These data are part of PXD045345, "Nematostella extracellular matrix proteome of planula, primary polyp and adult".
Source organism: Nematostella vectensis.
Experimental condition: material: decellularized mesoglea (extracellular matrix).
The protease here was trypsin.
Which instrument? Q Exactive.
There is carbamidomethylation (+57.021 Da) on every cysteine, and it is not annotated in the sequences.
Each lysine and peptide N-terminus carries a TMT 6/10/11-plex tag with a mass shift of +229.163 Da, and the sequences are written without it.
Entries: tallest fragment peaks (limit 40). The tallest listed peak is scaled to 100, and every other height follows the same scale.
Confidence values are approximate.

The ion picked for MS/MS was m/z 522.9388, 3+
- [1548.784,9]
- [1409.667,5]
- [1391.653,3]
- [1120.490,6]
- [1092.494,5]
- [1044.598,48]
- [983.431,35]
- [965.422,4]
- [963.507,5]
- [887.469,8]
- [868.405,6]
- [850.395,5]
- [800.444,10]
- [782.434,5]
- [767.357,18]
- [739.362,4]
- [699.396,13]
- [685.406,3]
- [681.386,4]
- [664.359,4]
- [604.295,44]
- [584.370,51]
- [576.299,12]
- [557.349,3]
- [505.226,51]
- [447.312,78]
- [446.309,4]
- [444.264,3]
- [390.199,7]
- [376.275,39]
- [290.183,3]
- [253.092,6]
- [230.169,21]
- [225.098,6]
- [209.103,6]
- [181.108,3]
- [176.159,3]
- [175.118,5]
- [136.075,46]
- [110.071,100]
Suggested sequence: CDVYTDHAK
Confidence: confident
Could also be: n/a
Formula: C62[13C]8H109N15[15N]2O21S
Monoisotopic mass: 1565.7914 Da
Explained intensity: 85%
From protein: Actin-interacting protein 1 (NEMVEDRAFT_v1g164461, A7RZB4)
Location: 51-59
Observed mass: 1565.795 Da
What each peak is: immonium H 110.071, y2 447.312, b2 505.226, y3 584.370, immonium Y 136.075, b3 604.295, y1 376.275, b6 983.431, tag ion 230.169, b4 767.357, y4 699.396, a3 576.299, y5 800.444, b1 390.199, b7 1120.490, DH internal 253.092, b5 868.405, DH-CO internal 225.098, HA internal 209.103, y6 963.507, a7 1092.494, y5-H2O 782.434, b5-H2O 850.395, a4 739.362, y4-H2O 681.386, b6-H2O 965.422, HA-CO internal 181.108